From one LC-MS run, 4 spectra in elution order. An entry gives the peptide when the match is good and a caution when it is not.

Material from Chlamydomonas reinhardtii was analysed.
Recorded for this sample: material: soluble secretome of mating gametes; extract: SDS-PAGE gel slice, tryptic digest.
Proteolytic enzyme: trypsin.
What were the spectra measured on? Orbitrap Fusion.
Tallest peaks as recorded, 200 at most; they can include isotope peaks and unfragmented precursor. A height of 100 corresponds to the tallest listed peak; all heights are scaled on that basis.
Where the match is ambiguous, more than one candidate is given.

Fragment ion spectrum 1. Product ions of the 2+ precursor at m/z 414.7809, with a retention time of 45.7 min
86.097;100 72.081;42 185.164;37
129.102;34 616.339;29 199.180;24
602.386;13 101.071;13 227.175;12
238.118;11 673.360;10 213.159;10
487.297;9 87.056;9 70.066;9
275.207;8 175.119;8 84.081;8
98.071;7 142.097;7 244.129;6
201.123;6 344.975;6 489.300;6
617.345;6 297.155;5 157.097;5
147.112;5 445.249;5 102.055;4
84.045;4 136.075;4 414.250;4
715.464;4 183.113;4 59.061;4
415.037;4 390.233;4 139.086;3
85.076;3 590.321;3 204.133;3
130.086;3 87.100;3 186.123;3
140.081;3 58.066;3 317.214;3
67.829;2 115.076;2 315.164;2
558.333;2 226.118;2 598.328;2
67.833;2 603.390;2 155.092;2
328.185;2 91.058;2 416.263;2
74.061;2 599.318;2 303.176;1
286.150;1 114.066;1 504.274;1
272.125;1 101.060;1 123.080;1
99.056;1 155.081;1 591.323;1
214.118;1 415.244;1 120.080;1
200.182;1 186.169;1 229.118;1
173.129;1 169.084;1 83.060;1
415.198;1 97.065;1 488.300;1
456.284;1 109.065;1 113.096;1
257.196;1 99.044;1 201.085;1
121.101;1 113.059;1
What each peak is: -
Best hit: no peptide assigned

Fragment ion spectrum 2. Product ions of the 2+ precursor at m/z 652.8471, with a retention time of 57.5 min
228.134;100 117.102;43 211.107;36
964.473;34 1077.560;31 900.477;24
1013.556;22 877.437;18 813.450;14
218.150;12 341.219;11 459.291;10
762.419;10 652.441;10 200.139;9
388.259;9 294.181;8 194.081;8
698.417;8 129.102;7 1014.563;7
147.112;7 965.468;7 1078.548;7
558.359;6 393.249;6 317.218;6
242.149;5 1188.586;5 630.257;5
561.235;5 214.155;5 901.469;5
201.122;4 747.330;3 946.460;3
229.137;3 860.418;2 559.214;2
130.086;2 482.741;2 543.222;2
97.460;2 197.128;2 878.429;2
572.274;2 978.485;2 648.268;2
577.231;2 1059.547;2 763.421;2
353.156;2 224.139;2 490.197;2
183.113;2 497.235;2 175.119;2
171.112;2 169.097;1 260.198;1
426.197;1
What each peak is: 228.134 -> b2; 211.107 -> b2-NH3; 964.473 -> y8; 1077.560 -> y9; 341.219 -> b3; 200.139 -> a2; 129.102 -> y1-H2O; 147.112 -> y1; 946.460 -> y8-H2O; 229.137 -> b2 isotope; 130.086 -> y1-NH3; 482.741 -> y8++; 1059.547 -> y9-H2O
Best hit: NLIAMRMRGDK (unlikely, 30%)

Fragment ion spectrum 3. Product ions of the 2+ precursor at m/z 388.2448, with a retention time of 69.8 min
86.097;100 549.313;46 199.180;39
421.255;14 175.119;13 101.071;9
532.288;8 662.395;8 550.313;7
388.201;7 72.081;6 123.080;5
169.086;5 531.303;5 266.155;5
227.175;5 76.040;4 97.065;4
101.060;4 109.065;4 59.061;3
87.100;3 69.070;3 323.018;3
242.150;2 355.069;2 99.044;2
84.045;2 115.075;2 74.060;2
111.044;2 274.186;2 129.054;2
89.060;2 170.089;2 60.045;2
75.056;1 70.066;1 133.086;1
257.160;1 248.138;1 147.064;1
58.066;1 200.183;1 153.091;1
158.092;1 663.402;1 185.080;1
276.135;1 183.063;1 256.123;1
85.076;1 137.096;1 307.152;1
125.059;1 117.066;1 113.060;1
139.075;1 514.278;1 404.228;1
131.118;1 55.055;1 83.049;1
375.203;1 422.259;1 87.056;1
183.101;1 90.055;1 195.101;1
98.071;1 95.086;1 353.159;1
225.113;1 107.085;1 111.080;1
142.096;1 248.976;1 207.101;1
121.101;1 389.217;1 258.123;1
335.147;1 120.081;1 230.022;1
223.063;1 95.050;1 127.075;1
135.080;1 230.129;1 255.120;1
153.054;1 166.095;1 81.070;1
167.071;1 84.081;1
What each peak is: -
Best hit: unknown

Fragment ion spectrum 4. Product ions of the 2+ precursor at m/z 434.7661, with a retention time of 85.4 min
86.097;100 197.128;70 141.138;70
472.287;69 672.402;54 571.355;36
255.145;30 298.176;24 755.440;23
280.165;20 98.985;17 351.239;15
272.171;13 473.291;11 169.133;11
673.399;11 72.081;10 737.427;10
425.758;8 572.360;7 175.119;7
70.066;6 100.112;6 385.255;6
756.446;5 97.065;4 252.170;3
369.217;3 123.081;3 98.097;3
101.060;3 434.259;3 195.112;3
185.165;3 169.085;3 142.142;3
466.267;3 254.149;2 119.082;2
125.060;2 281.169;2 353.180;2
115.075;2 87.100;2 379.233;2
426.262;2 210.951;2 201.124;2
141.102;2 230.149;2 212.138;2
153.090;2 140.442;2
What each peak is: -
Best hit: no peptide assigned